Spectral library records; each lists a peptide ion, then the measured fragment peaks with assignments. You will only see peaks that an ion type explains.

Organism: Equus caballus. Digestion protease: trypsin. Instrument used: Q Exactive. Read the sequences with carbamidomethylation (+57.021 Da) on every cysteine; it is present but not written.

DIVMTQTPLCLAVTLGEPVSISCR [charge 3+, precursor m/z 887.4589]
<peaks>
133.043(16) "imm C(cam)"
169.134(20) "int PV-CO"
171.113(8) "int AV"
175.119(12) "y1"
183.150(7) "int PL-CO"
187.144(17) "int TL-CO"
197.129(13) "int PV"
201.124(83) "a2"
211.144(4) "int PL"
215.139(9) "int TL"
229.119(96) "b2"
230.114(12) "int TQ"
246.127(8) "int LC-CO"
254.150(4) "int AVT-H2O"
266.150(7) "int PVS-H2O"
272.161(7) "int AVT"
274.122(7) "int LC"
284.161(12) "int PVS"
318.123(8) "y2-NH3"
328.187(65) "b3"
331.161(4) "int TQT"
345.160(10) "int CLA"
371.175(23) "int PLC"
405.155(9) "y3-NH3"
409.713(11) "y7 2+"
422.182(15) "y3"
459.228(7) "b4"
484.260(11) "int PLCL"
535.267(7) "y4"
555.297(17) "int PLCLA"
622.298(27) "y5"
721.367(8) "y6"
789.381(10) "b7"
818.420(89) "y7"
947.464(16) "y8"
1004.484(100) "y9"
1117.565(16) "y10"
1218.613(29) "y11"
1317.684(10) "y12"
1318.688(10) "y12 iso1"
1388.719(10) "y13"
</peaks>
Confidence in the match: 99%